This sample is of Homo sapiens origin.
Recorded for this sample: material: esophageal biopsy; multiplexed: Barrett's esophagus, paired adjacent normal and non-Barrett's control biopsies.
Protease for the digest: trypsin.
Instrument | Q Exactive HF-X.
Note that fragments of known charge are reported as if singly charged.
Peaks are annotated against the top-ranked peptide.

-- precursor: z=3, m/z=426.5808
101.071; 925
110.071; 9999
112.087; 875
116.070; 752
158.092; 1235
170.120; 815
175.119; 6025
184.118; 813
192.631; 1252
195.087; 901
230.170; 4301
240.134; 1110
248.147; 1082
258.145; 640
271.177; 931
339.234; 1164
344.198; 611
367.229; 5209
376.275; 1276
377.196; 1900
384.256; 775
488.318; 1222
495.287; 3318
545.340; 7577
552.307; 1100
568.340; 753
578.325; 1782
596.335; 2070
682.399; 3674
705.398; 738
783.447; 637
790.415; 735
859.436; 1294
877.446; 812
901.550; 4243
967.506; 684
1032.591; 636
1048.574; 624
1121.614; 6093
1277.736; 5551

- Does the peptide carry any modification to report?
  Yes. On the peptide: a TMT 6/10/11-plex tag on the N-terminus.

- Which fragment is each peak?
  y1+ +R 175.119
y4+ +SLL 488.318
y5+ +G 545.340
y6+ +H 682.399
y7+ +T 783.447
b1+ +[+229.1629]-H 367.229
b1++ 184.118
b2+ +Q 495.287
b2++ 248.147
b3+ +T 596.335
b5+ +HG 790.415
b6+ +S 877.446
b8++ +LL 552.307
y1-NH3+ 158.092
y2-NH3+ 271.177
y3-NH3+ 384.256
y3-NH3++ 192.631
b3-H2O+ 578.325
b6-H2O+ 859.436
a1+ 339.234
a3+ 568.340
int. HG 195.087
int. GSL-H2O 240.134
int. GSL 258.145
imm(Q) 101.071
imm(H) 110.071
imm(R-NH3) 112.087
tag ion 230.170

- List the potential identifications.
  [+229.1629]-HQTHGSLLR (confidence 0.99)

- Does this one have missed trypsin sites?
  No.

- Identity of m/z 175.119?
  m/z 175.119 is y1+: the last residue (R), charge 1+.

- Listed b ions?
  b1, b2, b3, b5, b6 and b8.